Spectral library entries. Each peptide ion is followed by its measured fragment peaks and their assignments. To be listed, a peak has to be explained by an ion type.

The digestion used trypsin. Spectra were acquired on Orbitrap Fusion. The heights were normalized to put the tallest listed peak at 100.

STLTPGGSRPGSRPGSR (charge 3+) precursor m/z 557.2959
161.092 9 a2+
171.076 4 b2-H2O+
175.119 4 y1+
187.144 6 internal-TL-CO
189.087 19 b2+
215.139 12 internal-TL
284.160 29 b3-H2O+
302.171 7 b3+
316.188 3 internal-TLT
385.208 5 b4-H2O+
403.218 6 b4+
407.220 5 y8++
416.226 8 y4+
456.909 14 y14+++
494.602 15 y15+++
528.285 10 y16+++
551.293 18 p-H2O+++
577.295 6 y12-NH3++
585.809 7 y12++
625.329 16 y13-H2O++
625.821 52 y13-NH3++
627.833 3 b13++
634.334 100 y13++
675.853 9 y14-H2O++
684.857 31 y14++
732.395 5 y15-H2O++
732.890 6 y15-NH3++
733.387 7 y15-NH3++ iso1
741.400 22 y15++
813.439 3 y8+
P(correct): 0.99

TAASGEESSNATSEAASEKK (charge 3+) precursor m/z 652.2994
129.102 12 y1-H2O+
130.086 6 y1-NH3+
131.081 6 internal-AS-CO
143.081 4 internal-AA
145.097 100 a2+
159.076 11 internal-AS
173.092 85 b2+
187.071 10 internal-GE
244.129 12 b3+
274.102 8 internal-SGE
275.207 11 y2+
403.145 8 internal-SGEE
491.282 16 y4+
562.318 16 y5+
633.357 20 y6+
655.316 15 y13++
719.831 10 y14++
762.399 15 y7+
812.868 19 y16++
847.876 9 y17-NH3++
849.433 34 y8+
856.380 26 y17++
882.900 9 y18-H2O++
891.894 28 y18++
950.477 37 y9+
1021.516 25 y10+
1135.560 18 y11+
1222.586 11 y12+
1309.621 17 y13+
P(correct): 0.99